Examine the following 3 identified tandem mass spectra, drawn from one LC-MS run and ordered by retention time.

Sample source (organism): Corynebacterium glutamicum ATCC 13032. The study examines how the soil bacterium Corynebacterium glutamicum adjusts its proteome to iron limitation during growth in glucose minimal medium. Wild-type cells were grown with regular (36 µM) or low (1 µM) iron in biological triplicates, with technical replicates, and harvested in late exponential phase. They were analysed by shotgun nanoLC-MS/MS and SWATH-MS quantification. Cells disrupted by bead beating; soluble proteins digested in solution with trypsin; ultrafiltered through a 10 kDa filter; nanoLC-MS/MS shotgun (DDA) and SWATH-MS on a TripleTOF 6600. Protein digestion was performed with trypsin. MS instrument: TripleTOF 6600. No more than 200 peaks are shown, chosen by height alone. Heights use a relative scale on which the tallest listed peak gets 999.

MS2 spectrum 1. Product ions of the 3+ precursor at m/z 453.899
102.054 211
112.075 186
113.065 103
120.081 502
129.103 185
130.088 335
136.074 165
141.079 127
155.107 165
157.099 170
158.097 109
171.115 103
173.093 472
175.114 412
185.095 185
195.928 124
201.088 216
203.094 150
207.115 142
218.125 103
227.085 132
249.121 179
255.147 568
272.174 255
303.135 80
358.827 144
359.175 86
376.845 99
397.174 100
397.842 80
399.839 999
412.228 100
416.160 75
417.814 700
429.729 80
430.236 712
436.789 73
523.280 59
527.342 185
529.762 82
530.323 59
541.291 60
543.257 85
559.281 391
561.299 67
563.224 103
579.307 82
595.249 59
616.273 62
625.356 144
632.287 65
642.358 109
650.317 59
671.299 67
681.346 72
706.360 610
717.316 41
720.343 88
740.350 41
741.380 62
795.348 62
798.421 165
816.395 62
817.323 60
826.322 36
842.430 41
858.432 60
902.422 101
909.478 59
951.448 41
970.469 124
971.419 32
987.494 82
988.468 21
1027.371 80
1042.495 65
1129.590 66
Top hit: TTVAETDDVRPR (90%)
Mods: none
Calculated monoisotopic mass: 1358.6790 Da
Share of listed intensity explained: 16%
Bond coverage: 7 of 11
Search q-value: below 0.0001
Source protein: Arginine-binding protein ArgT (argT, Q8NQU2)
Species: Corynebacterium glutamicum
Observed mass: 1358.675 Da
Fragment matches: 185.095 b2-H2O; 255.147 y2-NH3; 272.174 y2; 429.729 y7 2+; 527.342 y4; 529.762 y9 2+; 579.307 y10 2+; 625.356 y5-NH3; 642.358 y5; 858.432 y7; 970.469 y8-NH3; 987.494 y8

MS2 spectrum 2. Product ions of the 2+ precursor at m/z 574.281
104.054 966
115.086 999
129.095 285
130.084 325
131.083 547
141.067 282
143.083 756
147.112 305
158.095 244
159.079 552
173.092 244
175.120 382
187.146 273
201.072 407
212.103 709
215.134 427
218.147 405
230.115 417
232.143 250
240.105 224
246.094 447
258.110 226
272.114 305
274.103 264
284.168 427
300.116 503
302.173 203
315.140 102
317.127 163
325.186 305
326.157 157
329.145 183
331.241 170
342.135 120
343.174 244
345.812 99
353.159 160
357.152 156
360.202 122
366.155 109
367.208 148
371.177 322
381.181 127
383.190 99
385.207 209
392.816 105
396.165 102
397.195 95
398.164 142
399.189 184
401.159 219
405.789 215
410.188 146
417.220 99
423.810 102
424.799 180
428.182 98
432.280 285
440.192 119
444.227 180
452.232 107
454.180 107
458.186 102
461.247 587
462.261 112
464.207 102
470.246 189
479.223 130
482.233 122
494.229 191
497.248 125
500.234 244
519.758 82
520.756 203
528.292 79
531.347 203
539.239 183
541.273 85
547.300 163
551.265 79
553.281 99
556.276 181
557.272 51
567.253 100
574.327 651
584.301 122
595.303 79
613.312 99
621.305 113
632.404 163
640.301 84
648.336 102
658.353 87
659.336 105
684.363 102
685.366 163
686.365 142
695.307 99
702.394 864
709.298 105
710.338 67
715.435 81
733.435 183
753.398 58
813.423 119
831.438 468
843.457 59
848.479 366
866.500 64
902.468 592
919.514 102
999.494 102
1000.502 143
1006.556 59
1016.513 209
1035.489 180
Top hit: MNAEQITQGR (99%)
Mods: none
Calculated monoisotopic mass: 1146.5452 Da
Share of listed intensity explained: 25%
Bond coverage: 8 of 9
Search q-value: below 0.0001
Source protein: Uncharacterized membrane protein (Cgl0832, Q8NS50)
Species: Corynebacterium glutamicum
Observed mass: 1146.547 Da
Fragment matches: 104.054 immonium M; 158.095 y1-NH3; 175.120 y1; 232.143 y2; 246.094 b2; 317.127 b3; 329.145 internal AEQ; 343.174 y3-NH3; 360.202 y3; 444.227 y4-NH3; 461.247 y4; 685.366 y6-NH3; 686.365 y6-NH3 isotope; 702.394 y6; 813.423 y7-H2O; 831.438 y7; 902.468 y8; 999.494 y9-NH3; 1016.513 y9
Another precursor seems to contribute: AASADTTVTLAK, 2+, precursor 574.81. Ions: 143.083 b2; 147.112 y1; 230.115 b3; 632.404 y6; 848.479 y8; 919.514 y9

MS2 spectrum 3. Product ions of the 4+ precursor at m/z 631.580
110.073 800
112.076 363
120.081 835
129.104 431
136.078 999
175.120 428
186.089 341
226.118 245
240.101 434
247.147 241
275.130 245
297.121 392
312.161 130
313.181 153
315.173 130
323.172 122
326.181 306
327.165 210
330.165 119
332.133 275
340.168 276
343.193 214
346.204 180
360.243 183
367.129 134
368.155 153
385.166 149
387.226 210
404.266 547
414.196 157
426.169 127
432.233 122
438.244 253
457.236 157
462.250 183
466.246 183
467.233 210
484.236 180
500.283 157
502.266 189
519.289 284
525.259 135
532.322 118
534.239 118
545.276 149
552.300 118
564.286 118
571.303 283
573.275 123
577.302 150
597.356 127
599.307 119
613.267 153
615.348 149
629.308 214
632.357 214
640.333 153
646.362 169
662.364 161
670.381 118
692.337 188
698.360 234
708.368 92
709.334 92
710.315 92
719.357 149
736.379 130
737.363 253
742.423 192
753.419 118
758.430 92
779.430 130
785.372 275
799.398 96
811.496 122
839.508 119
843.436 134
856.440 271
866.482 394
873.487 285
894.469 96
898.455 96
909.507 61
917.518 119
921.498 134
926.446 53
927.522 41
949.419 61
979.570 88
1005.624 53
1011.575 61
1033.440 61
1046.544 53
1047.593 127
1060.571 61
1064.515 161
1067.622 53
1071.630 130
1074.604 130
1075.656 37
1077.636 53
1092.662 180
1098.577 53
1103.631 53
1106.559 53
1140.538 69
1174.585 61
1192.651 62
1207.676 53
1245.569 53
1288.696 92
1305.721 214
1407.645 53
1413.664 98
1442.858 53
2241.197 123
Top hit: QGAGAVYLNAHHPDILSFLDTKR (90%)
Mods: none
Calculated monoisotopic mass: 2522.3030 Da
Share of listed intensity explained: 35%
Bond coverage: 8 of 22
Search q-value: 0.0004
Source protein: Ribonucleoside-diphosphate reductase (Cgl2530, H7C7J6)
Species: Corynebacterium glutamicum
Observed mass: 2522.291 Da
Fragment matches: 110.073 immonium H; 120.081 immonium F; 136.078 immonium Y; 175.120 y1; 186.089 b2; 240.101 b3-NH3; 297.121 b4-NH3; 368.155 b5-NH3; 404.266 y3; 466.246 b6-H2O; 467.233 b6-NH3; 502.266 y4-NH3; 519.289 y4; 615.348 y5-NH3; 629.308 b7-H2O; 856.440 b9-H2O; 866.482 y7; 979.570 y8; 1092.662 y9; 1207.676 y10; 1413.664 b14-H2O